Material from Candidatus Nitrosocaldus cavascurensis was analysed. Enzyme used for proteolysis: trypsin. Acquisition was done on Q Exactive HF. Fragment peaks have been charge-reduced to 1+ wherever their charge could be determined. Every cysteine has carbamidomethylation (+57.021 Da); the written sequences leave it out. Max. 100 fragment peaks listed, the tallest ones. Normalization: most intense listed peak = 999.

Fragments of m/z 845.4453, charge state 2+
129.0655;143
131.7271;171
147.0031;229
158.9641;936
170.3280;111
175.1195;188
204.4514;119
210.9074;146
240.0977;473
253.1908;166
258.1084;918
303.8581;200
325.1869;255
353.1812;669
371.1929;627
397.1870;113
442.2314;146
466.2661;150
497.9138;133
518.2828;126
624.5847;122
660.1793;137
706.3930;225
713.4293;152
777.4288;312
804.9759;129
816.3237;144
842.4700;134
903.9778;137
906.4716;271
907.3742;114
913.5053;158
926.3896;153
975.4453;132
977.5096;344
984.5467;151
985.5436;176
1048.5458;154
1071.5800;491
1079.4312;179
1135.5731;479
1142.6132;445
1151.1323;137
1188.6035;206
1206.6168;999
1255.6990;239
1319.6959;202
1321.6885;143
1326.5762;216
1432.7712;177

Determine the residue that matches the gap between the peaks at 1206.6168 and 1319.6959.
The distance between the peaks is 113.0791, which fits the residue mass of leucine or isoleucine (L/I), 113.0841.

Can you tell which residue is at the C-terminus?
R = arginine.

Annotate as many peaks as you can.
m/z 175.12: y1
m/z 706.39: y6
m/z 777.43: y7
m/z 906.47: y8
m/z 977.51: y9
m/z 1048.55: y10
m/z 1135.57: y11
m/z 1206.62: y12
m/z 1319.70: y13
m/z 1432.77: y14
m/z 258.11: b2
m/z 371.19: b3
m/z 713.43: y7-CH4SO
m/z 842.47: y8-CH4SO
m/z 913.51: y9-CH4SO
m/z 984.55: y10-CH4SO
m/z 1071.58: y11-CH4SO
m/z 1142.61: y12-CH4SO
m/z 1188.60: y12-H2O
m/z 1255.70: y13-CH4SO
m/z 240.10: b2-H2O
m/z 353.18: b3-H2O
m/z 466.27: b4-H2O
m/z 985.54: y10-CH4SO iso1

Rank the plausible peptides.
{"EQIIASAAEAASM[Oxidation]ILR": "almost certain"}

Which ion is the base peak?
m/z 1206.6168 represents y12, namely the last 12 residues (ASAAEAASMILR), charge 1+.

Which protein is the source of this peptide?
Thermosome subunit (ths, A0A2K5AQY0), residues 503 to 518.